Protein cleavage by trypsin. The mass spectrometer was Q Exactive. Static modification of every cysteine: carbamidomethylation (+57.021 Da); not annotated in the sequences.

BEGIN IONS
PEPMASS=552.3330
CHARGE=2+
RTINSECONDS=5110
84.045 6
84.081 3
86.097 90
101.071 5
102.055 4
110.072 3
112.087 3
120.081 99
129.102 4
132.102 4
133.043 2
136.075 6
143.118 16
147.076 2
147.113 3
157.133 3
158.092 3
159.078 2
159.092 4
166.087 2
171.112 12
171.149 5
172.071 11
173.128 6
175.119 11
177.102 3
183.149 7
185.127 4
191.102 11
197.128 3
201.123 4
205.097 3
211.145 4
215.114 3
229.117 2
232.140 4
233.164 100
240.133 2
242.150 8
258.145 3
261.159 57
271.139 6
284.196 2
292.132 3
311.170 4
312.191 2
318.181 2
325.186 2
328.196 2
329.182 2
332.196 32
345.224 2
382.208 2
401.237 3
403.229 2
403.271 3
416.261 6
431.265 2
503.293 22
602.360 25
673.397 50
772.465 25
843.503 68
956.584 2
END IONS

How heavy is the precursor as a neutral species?
The calculation (m/z − 1.00728) × 2 returns 1102.651 Da.

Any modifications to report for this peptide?
No, none.

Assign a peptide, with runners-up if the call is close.
  FIAVAVSALGR, probability 99%

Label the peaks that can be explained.
175.119 y1; 232.140 y2; 345.224 y3; 416.261 y4; 503.293 y5; 602.360 y6; 673.397 y7; 772.465 y8; 843.503 y9; 956.584 y10; 261.159 b2; 332.196 b3; 431.265 b4; 158.092 y1-NH3; 215.114 y2-NH3; 328.196 y3-NH3; 233.164 a2; 403.271 a4; 143.118 int. AV-CO; 157.133 int. IA-CO; 159.078 int. SA; 171.112 int. AV; 185.127 int. IA; 240.133 int. AVS-H2O; 242.150 int. AVA; 258.145 int. AVS; 284.196 int. IAV; 329.182 int. AVSA; 86.097 L/I immonium; 112.087 R-NH3 immonium; 120.081 F immonium

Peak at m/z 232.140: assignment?
Ion y2 is the peak at m/z 232.140: the last 2 residues (GR), charge 1+.

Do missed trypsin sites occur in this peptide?
None were missed.